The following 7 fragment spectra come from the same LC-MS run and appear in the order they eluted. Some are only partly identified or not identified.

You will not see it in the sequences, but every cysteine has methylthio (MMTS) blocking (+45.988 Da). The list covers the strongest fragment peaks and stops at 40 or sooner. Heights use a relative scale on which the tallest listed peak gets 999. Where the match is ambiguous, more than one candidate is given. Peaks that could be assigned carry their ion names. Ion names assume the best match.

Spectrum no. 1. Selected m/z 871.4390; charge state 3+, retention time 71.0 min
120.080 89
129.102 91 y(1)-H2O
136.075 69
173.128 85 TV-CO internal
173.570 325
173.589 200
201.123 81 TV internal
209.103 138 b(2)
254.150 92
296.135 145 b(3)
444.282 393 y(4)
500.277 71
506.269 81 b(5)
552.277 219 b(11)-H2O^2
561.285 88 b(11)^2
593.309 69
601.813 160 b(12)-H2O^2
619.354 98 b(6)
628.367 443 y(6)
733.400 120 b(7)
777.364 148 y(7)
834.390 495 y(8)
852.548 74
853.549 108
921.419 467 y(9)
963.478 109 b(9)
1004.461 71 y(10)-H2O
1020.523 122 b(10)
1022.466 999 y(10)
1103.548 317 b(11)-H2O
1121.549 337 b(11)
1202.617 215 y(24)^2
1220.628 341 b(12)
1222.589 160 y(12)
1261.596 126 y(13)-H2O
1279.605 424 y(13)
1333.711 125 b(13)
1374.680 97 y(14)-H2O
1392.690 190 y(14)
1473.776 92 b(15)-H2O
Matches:
1. AHSPILNTEGTVIGTVTSGCPSPSLK | confident, 99%
Elemental formula: C111H186N30O38S2 | Bond coverage: 17 of 25 | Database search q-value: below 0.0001 | Neutral mass: 2611.295 Da

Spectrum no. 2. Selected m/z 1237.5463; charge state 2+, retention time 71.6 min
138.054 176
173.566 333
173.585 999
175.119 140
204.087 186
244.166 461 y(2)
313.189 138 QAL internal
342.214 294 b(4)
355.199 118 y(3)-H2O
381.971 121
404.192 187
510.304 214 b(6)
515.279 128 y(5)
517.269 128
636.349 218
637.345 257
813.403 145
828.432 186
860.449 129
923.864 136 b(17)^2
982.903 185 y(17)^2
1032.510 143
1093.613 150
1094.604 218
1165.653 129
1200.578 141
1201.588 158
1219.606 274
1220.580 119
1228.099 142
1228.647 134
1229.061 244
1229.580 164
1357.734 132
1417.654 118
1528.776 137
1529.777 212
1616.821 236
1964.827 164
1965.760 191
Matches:
1. KAAAPAPEEEMDECEQALAAEPK | possible, 60%
Neutral mass: 2473.078 Da

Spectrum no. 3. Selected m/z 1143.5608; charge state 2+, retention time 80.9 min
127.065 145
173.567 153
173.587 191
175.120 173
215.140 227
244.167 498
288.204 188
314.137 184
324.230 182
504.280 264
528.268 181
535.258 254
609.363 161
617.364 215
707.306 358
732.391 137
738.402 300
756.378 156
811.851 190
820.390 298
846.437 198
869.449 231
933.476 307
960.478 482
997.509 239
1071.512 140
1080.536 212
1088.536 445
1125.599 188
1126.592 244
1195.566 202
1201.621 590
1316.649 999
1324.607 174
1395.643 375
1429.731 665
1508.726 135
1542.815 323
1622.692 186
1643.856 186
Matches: none found
Neutral mass: 2285.107 Da

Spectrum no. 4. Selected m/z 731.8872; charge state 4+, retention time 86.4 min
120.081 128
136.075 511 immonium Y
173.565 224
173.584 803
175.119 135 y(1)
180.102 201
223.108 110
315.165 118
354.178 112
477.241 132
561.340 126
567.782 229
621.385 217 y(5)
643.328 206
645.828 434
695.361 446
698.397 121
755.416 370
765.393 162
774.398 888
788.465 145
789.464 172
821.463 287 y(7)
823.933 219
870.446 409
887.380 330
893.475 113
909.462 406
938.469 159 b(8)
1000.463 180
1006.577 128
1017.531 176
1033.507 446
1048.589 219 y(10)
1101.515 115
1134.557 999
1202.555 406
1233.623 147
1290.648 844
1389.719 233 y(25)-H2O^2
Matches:
1. KLM(+15.99)DLYGTPSNIDIWLGAVAEPLVHR | possible, 60%
Neutral mass: 2923.520 Da

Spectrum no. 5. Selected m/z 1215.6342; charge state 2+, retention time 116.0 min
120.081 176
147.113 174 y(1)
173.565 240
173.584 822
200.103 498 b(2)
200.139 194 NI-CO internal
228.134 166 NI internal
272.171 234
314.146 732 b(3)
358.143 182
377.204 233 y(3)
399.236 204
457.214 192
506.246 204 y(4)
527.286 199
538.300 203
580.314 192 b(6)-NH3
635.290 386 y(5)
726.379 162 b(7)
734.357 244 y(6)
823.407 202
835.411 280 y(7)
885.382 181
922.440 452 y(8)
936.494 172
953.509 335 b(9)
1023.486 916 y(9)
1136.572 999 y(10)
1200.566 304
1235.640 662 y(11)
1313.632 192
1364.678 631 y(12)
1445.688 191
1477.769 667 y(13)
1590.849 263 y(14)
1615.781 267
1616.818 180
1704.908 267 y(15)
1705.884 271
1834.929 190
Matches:
1. AQNIGLENLLEVITSTVEETEK | confident, 99%
Elemental formula: C104H176N26O40 | Bond coverage: 16 of 21 | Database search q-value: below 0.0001 | Neutral mass: 2429.254 Da

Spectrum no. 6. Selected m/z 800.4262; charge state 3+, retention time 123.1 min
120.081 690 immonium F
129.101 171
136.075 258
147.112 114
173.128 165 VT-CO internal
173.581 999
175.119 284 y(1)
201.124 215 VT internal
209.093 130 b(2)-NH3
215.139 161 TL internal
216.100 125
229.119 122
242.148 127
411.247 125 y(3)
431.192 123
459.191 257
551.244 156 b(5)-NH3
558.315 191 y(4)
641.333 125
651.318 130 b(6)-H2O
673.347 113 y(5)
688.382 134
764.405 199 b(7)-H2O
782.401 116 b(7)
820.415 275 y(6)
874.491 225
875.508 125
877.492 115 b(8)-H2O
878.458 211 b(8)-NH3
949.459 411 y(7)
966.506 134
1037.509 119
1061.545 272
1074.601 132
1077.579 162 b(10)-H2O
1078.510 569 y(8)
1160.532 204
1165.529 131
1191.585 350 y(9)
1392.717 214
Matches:
1. QPENVTLLLSLLEEFDFHVR | probable, 90%
Elemental formula: C110H171N27O33 | Bond coverage: 9 of 19 | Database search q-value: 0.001 | Neutral mass: 2398.257 Da

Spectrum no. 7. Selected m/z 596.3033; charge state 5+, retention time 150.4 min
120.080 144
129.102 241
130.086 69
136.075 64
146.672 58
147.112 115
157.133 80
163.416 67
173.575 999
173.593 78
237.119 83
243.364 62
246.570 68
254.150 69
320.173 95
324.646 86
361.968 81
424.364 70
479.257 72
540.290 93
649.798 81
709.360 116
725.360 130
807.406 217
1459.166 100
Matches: no reliable match
Neutral mass: 2976.480 Da

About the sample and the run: Species of origin: Mus musculus. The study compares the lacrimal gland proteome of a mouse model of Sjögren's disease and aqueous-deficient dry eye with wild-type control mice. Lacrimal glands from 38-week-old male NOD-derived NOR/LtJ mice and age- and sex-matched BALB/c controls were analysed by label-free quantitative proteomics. Peptides were generated by digestion with trypsin. Instrument and fragmentation method: Orbitrap Fusion ETD, HCD.